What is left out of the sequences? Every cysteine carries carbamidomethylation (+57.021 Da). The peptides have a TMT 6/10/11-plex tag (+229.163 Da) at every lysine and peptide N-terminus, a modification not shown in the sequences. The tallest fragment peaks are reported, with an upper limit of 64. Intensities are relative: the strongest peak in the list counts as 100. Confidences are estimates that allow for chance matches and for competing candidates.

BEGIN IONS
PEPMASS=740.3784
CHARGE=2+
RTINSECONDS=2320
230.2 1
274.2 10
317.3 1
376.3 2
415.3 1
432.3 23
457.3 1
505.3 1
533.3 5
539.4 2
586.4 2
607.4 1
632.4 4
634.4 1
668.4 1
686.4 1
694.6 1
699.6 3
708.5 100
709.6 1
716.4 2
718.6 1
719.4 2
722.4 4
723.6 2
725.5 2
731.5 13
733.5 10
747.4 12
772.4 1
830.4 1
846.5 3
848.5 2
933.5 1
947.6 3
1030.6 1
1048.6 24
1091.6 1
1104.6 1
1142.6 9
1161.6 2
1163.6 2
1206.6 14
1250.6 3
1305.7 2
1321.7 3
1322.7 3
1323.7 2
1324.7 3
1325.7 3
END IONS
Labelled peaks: b(8) 1048.6; y(4) 432.3; precursor-H2O++ 731.5; b(5) 747.4; y(7) 733.5; b(3) 533.3; b(4) 632.4; y(9) 947.6; b(6) 846.5; b(11) 1305.7; a(5) 719.4; b(9) 1161.6; y(11) 1163.6; y(8) 848.5; a(2) 376.3; a(3) 505.3; b(7) 933.5; b(1) 317.3
What it could be:
1. SSEVDVSDLGSR: 0.99
Mods: only the fixed ones
Chemical formula: C57[13C]4H103N16[15N]O25
Calculated mass: 1478.7416 Da
Share of listed intensity explained: 38%
Stretches of unproven order: S2-E3, G10-S11

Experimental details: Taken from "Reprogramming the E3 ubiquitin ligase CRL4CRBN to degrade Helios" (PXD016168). This sample is of Homo sapiens origin. The sample: run type: fraction series; strain: Jurkat; material: cells; health: T-cell acute lymphoblastic leukemia cell line; time: 4 hours; tmt channels: vehicle (DMSO) x3, ALV1 1 µM, ALV2 1 µM; fraction: 16. Proteolysis: trypsin. How were the spectra acquired? On Orbitrap Fusion Lumos, using CID. MS2 resolution: low (0.5 m/z tolerance).